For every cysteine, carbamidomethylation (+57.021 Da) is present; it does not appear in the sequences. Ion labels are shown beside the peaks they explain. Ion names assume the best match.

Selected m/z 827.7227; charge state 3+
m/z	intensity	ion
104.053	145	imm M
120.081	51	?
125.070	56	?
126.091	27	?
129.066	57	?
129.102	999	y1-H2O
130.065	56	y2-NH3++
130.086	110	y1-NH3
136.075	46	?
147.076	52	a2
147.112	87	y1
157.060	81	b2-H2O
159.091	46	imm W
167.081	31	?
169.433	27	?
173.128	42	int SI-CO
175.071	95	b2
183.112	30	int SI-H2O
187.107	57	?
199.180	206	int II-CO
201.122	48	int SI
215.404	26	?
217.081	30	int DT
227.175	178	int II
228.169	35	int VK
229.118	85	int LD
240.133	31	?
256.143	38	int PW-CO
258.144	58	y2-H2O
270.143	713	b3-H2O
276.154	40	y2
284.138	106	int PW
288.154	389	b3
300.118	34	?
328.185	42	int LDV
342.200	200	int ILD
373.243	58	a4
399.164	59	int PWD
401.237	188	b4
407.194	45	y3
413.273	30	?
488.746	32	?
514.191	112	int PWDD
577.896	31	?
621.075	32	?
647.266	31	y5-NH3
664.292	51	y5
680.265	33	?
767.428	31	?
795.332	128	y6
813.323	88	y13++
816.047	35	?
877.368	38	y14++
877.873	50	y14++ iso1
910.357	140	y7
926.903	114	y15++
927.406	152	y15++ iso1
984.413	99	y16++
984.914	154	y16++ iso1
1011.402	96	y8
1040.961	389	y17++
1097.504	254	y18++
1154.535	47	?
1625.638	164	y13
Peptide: SSIILDVKPWDDTTDMQEMEK
Reliability: 99%
Mods: none | Precursor error: +0.5 ppm | Bonds covered: 14 of 20 | From protein: BMA-EEF-1B.2, isoform a (bma-eef-1b.1.1, A0A0H5SFQ0) | Protein positions: 214-234 | Species: Brugia malayi | Order not fixed by the main ion series: P9-T13, Q17-E18

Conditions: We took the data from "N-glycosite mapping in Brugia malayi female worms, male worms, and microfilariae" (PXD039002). Species sampled: Brugia malayi. Sample conditions: material: whole worms; time: adult female; treatment: PNGase F deglycosylation in 18O water; extract: total tryptic peptides (no enrichment). Cleaved with trypsin. Instrument: Q Exactive (fragmentation by HCD).